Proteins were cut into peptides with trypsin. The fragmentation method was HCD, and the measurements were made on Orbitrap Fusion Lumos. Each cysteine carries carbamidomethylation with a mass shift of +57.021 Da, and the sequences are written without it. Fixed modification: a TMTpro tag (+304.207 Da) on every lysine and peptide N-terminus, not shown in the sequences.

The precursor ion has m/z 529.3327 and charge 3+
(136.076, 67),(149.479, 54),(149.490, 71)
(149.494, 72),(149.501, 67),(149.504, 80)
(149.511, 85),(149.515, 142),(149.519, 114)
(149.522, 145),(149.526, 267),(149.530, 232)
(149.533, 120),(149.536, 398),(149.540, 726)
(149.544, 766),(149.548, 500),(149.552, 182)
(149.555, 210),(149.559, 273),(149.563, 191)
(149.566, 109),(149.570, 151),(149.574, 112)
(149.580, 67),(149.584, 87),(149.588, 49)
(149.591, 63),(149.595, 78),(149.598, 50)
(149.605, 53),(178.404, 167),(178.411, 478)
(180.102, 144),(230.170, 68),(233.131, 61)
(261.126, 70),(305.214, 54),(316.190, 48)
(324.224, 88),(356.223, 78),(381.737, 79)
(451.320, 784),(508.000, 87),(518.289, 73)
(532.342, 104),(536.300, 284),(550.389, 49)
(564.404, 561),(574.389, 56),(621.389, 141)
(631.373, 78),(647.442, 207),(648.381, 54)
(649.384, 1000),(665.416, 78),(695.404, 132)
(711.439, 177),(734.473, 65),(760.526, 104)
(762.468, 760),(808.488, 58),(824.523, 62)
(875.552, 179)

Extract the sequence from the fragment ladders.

The precursor at m/z 529.3327, charge 3+, has a neutral mass of 1584.976 Da.

y fragments, read from the C-terminus, starting with one water and one proton (19.018):
y1 451.320: +432.302 = K(+304.21)
y2 564.404: +113.084 = L/I
y3 711.439: +147.035 = M(+15.99)
y4 824.523: +113.084 = L/I
What remains between the final y ion and the whole peptide (MH+)? 761.46 = a gap that this step does not resolve

b ions, from the N-terminus, starting at a proton (1.007):
b ion 536.300: +535.293 = a gap, perhaps A + C(+57.02), after taking off the terminal +304.21
b ion 649.384: +113.084 = L/I
b ion 762.468: +113.084 = L/I
b ion 875.552: +113.084 = L/I
Whole peptide (MH+, less water) minus the last b ion: 692.42 = a gap that this step does not resolve

These singly charged ions give only part of the sequence: [535.293]LLLM(+15.99)LK. L is written for L/I.

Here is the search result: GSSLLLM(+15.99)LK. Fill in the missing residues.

535.293 = (+304.21)-GSS (calculated 535.293)
Calculated mass 1584.977 Da; observed 1584.976 Da.

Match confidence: near certain, 99%
Assigned peaks:
305.214: tag ion
324.224: y3-CH4SO^2
356.223: y3^2
451.320: y1
508.000: parent-CH4SO^3
518.289: b3-H2O
536.300: b3
564.404: y2
621.389: a4
631.373: b4-H2O
647.442: y3-CH4SO
649.384: b4
711.439: y3
734.473: a5
760.526: y4-CH4SO
762.468: b5
824.523: y4
875.552: b6